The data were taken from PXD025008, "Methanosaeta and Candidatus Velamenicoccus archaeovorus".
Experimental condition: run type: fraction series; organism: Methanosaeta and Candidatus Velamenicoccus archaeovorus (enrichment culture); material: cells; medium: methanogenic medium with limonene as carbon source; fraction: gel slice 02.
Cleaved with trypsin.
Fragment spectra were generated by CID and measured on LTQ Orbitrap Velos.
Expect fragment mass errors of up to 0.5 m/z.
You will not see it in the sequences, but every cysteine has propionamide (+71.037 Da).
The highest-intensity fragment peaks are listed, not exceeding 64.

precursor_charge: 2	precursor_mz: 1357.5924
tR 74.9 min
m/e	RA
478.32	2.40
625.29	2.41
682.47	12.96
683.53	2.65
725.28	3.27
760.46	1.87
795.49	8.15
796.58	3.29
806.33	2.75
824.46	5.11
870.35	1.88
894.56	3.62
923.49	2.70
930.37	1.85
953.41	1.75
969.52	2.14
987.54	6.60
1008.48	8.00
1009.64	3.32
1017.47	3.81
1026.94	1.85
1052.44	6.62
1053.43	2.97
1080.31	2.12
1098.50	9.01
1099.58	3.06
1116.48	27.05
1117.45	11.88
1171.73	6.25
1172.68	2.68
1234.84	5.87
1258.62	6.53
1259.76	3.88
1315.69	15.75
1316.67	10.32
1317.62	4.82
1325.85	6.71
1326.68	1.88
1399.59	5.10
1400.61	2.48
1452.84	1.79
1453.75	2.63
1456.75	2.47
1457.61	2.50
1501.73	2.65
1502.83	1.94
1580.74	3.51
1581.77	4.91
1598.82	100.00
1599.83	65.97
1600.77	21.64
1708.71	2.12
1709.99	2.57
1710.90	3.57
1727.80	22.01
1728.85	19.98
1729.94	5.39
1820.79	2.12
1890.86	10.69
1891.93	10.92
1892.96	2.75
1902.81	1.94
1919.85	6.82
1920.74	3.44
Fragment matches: 478.32 = y4 | 625.29 = y5 | 682.47 = y6 | 683.53 = y6 iso1 | 795.49 = y7 | 796.58 = y7 iso1 | 806.33 = b7-18 | 824.46 = b7 | 894.56 = y8 | 969.52 = b8-18 | 987.54 = b8 | 1008.48 = y9 | 1009.64 = y9 iso1 | 1098.50 = b9-18 | 1099.58 = b9-18 iso1 | 1116.48 = b9 | 1117.45 = b9 iso1 | 1171.73 = y10 | 1172.68 = y10 iso1 | 1234.84 = y21^2 | 1258.62 = y11 | 1259.76 = y11 iso1 | 1315.69 = y12 | 1316.67 = y12 iso1 | 1399.59 = b11 | 1400.61 = b11 iso1 | 1456.75 = b12 | 1457.61 = b12 iso1 | 1501.73 = y13 | 1502.83 = y13 iso1 | 1580.74 = y14-18 | 1581.77 = y14-17 | 1598.82 = y14 | 1599.83 = y14 iso1 | 1709.99 = y15-18 | 1710.90 = y15-17 | 1727.80 = y15 | 1728.85 = y15 iso1 | 1820.79 = b15 | 1890.86 = y16 | 1891.93 = y16 iso1 | 1902.81 = b16-17 | 1919.85 = b16 | 1920.74 = b16 iso1
Candidates, best first:
1. VM[Oxidation]ADDFEYEPWGSYNVIGFMAEK, probability 0.99
Elemental formula: C124H172N26O39S2; Monoisotopic mass: 2713.1716 Da; Precursor error: -0.5 ppm; Matched intensity: 85%; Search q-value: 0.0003; Residues the ladder does not order: V1-M2, A3-E7, M20-K23